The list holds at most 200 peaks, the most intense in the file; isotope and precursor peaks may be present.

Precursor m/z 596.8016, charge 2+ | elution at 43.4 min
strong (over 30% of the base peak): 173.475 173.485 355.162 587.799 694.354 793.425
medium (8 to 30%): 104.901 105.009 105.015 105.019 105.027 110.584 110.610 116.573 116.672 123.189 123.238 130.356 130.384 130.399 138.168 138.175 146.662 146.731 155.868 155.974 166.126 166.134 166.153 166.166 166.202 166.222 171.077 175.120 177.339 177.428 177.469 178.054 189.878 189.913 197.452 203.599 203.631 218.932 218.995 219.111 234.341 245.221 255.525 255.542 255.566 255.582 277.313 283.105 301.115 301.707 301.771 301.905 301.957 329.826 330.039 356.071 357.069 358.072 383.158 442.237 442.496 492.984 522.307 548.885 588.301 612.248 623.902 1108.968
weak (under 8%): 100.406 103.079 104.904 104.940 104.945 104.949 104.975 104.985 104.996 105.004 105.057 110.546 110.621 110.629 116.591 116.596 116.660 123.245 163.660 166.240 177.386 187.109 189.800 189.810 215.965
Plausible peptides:
1. QGDVVGDTFVR (0.99)
PTMs: none; Chemical formula: C51H81N15O18; Precursor error: +0.2 ppm; Intensity explained: 21%; Bond coverage: 5 of 10; Source protein: Histone deacetylase family protein (DVU_2139, Q72A58); Position in protein: 340-350; Protein's organism: Nitratidesulfovibrio vulgaris
Peak labels:
y6 694.354
y7 793.425
precursor-H2O++ 587.799
y4 522.307
y1 175.120
b3-H2O 283.105
b4-NH3 383.158
precursor-H2O++ iso1 588.301
b3 301.115

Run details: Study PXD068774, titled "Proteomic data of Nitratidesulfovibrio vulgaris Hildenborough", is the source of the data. Derived from Nitratidesulfovibrio vulgaris str. Hildenborough. The sample: strain: Hildenborough DSM 644; material: whole cell pellet; treatment: no sulfamethoxazole; dose: 0 µM; medium: hydrogen, acetate, sulfate; time: day 31, late stationary phase; extract: tryptic digest of crude extract. Protease: trypsin. For these measurements the instrument was Orbitrap Fusion and fragmentation was done by HCD.